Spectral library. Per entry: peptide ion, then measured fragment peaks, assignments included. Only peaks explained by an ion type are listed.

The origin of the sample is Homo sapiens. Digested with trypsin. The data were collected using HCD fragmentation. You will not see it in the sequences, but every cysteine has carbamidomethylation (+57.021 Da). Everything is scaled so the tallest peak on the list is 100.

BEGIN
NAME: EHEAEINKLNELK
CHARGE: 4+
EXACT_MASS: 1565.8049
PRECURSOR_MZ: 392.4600
#Ion m/z|Relative intensity|Ion
110.073|24|imm. H
129.103|79|y_1-H2O
130.087|33|y_1-NH3
147.114|55|y_1
243.149|17|internal NK
249.100|89|b_2-H2O
260.199|59|y_2
267.111|63|b_2
357.179|21|internal EIN
372.737|18|y_6 2+
378.144|92|b_3-H2O
396.155|76|b_3
421.247|42|y_7-NH3 2+
429.759|100|y_7 2+
449.181|80|b_4-H2O
467.193|55|b_4
503.287|42|y_4
541.820|25|y_9-H2O 2+
578.227|33|b_5-H2O
596.237|53|b_5
616.371|82|y_5
744.467|24|y_6
858.510|19|y_7
END
Probability: 0.90

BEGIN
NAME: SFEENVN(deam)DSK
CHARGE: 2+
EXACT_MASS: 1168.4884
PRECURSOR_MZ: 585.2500
#Ion m/z|Relative intensity|Ion
102.055|20|imm. E
120.081|25|imm. F
129.102|18|y_1-H2O
130.086|7|y_1-NH3
147.113|10|y_1
207.113|100|a_2
216.134|3|y_2-H2O
234.146|26|y_2
235.108|25|b_2
241.082|9|internal EE-H2O
259.093|6|internal EE
349.171|13|y_3
364.150|6|b_3
464.198|32|y_4
563.267|9|y_5
677.306|11|y_6
806.345|14|y_7
917.383|6|y_8-H2O
935.395|24|y_8
END
Probability: 0.99